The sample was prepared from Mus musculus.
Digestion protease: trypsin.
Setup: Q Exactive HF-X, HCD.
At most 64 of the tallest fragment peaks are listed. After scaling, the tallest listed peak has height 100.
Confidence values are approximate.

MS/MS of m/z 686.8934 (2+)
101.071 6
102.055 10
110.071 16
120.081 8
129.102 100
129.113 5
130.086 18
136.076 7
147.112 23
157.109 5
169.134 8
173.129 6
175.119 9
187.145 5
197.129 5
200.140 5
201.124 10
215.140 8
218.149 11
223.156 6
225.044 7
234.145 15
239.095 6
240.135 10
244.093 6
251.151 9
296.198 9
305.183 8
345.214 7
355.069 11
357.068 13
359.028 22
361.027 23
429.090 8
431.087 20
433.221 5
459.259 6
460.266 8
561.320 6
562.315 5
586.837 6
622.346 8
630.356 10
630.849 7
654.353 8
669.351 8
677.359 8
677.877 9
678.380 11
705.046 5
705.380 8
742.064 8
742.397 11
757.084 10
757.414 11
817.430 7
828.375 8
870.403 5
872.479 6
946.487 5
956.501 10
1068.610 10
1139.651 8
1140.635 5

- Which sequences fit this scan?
  LSLILRNEEASK
Confidence: 99%
Runners-up: none

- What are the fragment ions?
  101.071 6 n/a
102.055 10 E immonium
110.071 16 n/a
120.081 8 n/a
129.102 100 y1-H2O
129.113 5 R immonium
130.086 18 y1-NH3
136.076 7 n/a
147.112 23 y1
157.109 5 n/a
169.134 8 n/a
173.129 6 a2
175.119 9 n/a
187.145 5 n/a
197.129 5 n/a
200.140 5 n/a
201.124 10 b2
215.140 8 n/a
218.149 11 n/a
223.156 6 n/a
225.044 7 n/a
234.145 15 y2
239.095 6 n/a
240.135 10 n/a
244.093 6 n/a
251.151 9 n/a
296.198 9 b3-H2O
305.183 8 y3
345.214 7 n/a
355.069 11 n/a
357.068 13 n/a
359.028 22 n/a
361.027 23 n/a
429.090 8 n/a
431.087 20 n/a
433.221 5 n/a
459.259 6 n/a
460.266 8 n/a
561.320 6 b10-H2O²⁺
562.315 5 n/a
586.837 6 y10²⁺
622.346 8 n/a
630.356 10 y11²⁺
630.849 7 n/a
654.353 8 n/a
669.351 8 n/a
677.359 8 n/a
677.877 9 n/a
678.380 11 parent-NH3²⁺
705.046 5 n/a
705.380 8 n/a
742.064 8 n/a
742.397 11 n/a
757.084 10 n/a
757.414 11 n/a
817.430 7 n/a
828.375 8 n/a
870.403 5 n/a
872.479 6 n/a
946.487 5 y8
956.501 10 n/a
1068.610 10 b9
1139.651 8 b10
1140.635 5 n/a

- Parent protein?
  Fragile X messenger ribonucleoprotein 1 (Fmr1, P35922), residues 196 to 207.

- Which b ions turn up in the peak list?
  b2, b9 and b10.

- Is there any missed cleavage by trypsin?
  The peptide has 1, after R6.

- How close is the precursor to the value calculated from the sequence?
  Since the calculated m/z is 686.8934, the error works out to 0.0 ppm.